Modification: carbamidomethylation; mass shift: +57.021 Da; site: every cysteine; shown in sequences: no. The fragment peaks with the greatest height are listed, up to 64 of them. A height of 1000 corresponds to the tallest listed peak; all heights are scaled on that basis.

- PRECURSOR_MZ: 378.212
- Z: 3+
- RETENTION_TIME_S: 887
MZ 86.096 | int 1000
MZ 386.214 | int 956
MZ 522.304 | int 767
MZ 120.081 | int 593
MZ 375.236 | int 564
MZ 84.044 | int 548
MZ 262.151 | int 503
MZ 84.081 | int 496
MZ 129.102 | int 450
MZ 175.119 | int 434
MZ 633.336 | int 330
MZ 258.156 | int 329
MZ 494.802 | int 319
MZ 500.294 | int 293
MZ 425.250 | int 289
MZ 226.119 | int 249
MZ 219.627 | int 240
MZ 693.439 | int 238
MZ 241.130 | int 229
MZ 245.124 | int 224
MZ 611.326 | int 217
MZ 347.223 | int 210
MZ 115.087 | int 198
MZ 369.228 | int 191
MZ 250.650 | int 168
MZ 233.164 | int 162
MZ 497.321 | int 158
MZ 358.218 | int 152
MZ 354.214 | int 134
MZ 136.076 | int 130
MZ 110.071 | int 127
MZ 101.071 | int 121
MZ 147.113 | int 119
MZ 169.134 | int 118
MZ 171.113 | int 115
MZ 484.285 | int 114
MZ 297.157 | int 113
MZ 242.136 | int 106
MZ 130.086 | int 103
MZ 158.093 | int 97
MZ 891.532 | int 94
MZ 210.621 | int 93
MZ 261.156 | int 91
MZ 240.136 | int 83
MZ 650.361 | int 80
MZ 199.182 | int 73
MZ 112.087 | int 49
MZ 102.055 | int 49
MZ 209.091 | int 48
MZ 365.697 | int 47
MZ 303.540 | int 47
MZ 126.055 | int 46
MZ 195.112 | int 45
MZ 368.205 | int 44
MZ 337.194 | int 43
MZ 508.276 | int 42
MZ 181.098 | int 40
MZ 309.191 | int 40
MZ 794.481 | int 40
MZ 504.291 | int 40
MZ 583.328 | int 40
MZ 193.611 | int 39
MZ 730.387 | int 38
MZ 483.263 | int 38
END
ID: TRQPQFISR - very strong
Modifications: none | Calculated monoisotopic mass: 1131.6149 Da | Explained intensity: 59% | Organism: Homo sapiens | Cleavage: one end was not made by the enzyme
Fragment annotation:
* 84.044 = imm(Q-NH3)
* 86.096 = imm(L/I)
* 101.071 = imm(Q)
* 112.087 = imm(R-NH3)
* 120.081 = imm(F)
* 158.093 = y1-NH3
* 175.119 = y1
* 193.611 = b3^2
* 226.119 = internal QP
* 241.130 = b2-NH3
* 242.136 = b4^2
* 245.124 = y2-NH3
* 258.156 = b2
* 262.151 = y2
* 358.218 = a3
* 365.697 = y6-NH3^2
* 368.205 = b3-H2O
* 375.236 = y3
* 386.214 = b3
* 483.263 = b4
* 504.291 = y4-H2O
* 522.304 = y4
* 583.328 = a5
* 611.326 = b5
* 633.336 = y5-NH3
* 650.361 = y5
* 730.387 = y6-NH3

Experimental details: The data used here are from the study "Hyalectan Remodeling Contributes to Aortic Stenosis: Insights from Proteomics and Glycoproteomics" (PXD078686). This sample is of Homo sapiens origin. Experimental condition: material: aortic valve leaflet; extract: 4 M guanidine hydrochloride extract (core matrisome), deglycosylated. Proteins were digested with trypsin. The peptide ions were fragmented by HCD; the mass spectrometer was Q Exactive HF.